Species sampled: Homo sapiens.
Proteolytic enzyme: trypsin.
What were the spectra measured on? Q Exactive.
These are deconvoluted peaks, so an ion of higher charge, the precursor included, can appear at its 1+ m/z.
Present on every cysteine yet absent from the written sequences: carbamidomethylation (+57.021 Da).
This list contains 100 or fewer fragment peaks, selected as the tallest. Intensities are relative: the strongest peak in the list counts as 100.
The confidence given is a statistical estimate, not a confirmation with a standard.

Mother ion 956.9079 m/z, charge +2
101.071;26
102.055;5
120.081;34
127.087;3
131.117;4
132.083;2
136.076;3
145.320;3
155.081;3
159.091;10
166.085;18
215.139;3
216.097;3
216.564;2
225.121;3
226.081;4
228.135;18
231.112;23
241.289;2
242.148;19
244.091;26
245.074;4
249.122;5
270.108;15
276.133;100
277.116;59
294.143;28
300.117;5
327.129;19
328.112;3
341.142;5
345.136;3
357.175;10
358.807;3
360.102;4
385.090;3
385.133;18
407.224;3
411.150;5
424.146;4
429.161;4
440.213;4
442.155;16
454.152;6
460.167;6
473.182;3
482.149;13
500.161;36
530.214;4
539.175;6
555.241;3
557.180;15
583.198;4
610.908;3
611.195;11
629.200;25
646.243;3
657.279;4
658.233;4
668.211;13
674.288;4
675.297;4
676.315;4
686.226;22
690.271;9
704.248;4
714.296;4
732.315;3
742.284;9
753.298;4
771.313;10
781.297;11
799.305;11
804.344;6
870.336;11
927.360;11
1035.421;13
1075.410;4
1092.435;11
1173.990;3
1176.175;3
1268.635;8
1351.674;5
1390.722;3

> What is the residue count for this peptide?
It has 17 residues.

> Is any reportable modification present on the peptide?
No modification to report.

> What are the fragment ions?
* 101.071 = imm Q
* 102.055 = imm E
* 120.081 = imm F
* 166.085 = y1
* 228.135 = b2
* 270.108 = int PGD
* 276.133 = y2-H2O
* 277.116 = y2-NH3
* 294.143 = y2
* 327.129 = int GPGD
* 345.136 = int NET
* 357.175 = b3
* 360.102 = int DDE
* 385.133 = int PGDD
* 407.224 = y3
* 440.213 = b4-H2O
* 460.167 = int NETD
* 473.182 = int DDEI
* 500.161 = int PGDDD
* 555.241 = b5-H2O
* 629.200 = int PGDDDE
* 657.279 = b6-NH3
* 674.288 = b6
* 804.344 = b7-NH3
* 1035.421 = y9
* 1075.410 = y10-NH3
* 1092.435 = y10

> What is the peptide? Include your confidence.
  INETDTFGPGDDDEIQF (confidence 99%)

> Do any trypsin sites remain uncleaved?
The peptide contains none.